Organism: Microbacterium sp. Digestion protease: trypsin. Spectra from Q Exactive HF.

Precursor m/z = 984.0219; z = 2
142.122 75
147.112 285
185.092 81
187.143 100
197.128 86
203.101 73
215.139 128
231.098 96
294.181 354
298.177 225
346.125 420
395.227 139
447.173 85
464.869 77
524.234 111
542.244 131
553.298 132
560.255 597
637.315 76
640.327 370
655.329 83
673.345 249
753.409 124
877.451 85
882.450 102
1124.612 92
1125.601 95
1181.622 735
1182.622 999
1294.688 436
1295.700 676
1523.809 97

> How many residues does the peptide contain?
The peptide is 18 residues long.

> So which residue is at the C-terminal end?
The residue is lysine (K).

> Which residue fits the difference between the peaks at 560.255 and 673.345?
Subtraction gives 113.090, which matches the residue mass of leucine or isoleucine (L/I) (113.084).

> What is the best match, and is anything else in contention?
ITTEDIIGNKEISGTTFK
Conf.: 99%

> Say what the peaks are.
  147.112 y1
  185.092 int TT-H2O
  187.143 a2
  197.128 b2-H2O
  203.101 int TT
  215.139 b2
  231.098 int TE
  294.181 y2
  298.177 b3-H2O
  346.125 int TED
  395.227 y3
  447.173 int TTED
  542.244 b5-H2O
  553.298 y5
  560.255 b5
  640.327 y6
  655.329 b6-H2O
  673.345 b6
  753.409 y7
  882.450 y8
  1124.612 y10
  1181.622 y11
  1182.622 y11 M+1
  1294.688 y12
  1295.700 y12 M+1